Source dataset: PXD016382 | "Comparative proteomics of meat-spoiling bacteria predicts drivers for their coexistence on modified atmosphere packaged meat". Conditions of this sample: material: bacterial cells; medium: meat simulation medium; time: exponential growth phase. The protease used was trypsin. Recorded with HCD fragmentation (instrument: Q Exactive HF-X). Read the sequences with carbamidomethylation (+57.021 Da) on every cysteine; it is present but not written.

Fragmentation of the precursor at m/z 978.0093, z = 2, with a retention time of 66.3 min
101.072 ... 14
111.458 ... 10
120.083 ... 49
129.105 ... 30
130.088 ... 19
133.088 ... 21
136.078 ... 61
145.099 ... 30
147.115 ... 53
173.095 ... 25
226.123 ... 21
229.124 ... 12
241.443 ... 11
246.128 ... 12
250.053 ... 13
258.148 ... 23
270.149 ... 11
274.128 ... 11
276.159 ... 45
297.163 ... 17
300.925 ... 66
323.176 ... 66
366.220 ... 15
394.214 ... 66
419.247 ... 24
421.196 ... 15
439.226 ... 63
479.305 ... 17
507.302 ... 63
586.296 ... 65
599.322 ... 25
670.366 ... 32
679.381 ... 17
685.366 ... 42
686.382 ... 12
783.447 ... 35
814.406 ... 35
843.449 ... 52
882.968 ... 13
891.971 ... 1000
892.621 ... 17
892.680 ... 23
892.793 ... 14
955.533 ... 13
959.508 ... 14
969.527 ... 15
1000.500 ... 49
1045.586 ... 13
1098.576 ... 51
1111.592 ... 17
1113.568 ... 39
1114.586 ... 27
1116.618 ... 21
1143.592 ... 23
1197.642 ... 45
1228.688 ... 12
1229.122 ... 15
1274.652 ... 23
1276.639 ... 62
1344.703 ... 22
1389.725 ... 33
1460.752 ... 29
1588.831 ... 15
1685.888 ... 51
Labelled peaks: [(147.115, "y1 +K"), (276.159, "y2 +E"), (439.226, "y3 +Y"), (586.296, "y4 +F"), (685.366, "y5 +V"), (814.406, "y6 +E"), (1000.500, "y7 +W"), (1113.568, "y8 +L"), (1276.639, "y9 +Y"), (1389.725, "y10 +L"), (1460.752, "y11 +A"), (1588.831, "y12 +Q"), (1685.888, "y13 +P"), (843.449, "y13++"), (891.971, "y14++ +P"), (173.095, "b2 +TA"), (270.149, "b3 +P"), (679.381, "b7"), (955.533, "b9 +YL"), (129.105, "y1-H2O"), (130.088, "y1-NH3"), (258.148, "y2-H2O"), (882.968, "y14-H2O++"), (145.099, "a2"), (226.123, "internal PQ"), (323.176, "internal PPQ"), (394.214, "internal APPQ"), (507.302, "internal PPQAL"), (670.366, "internal PPQALY"), (101.072, "imm Q"), (120.083, "imm F"), (136.078, "imm Y")]
ID: TAPPQALYLWEVFYEK - 0.90
PTMs: none
Formula: C96H135N19O25
Monoisotopic mass: 1953.9877 Da
Error: +8.4 ppm
Cleavages seen: 14 of 15
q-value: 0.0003
Precursor neutral mass: 1954.004 Da
Residues the ladder does not order: T1-A2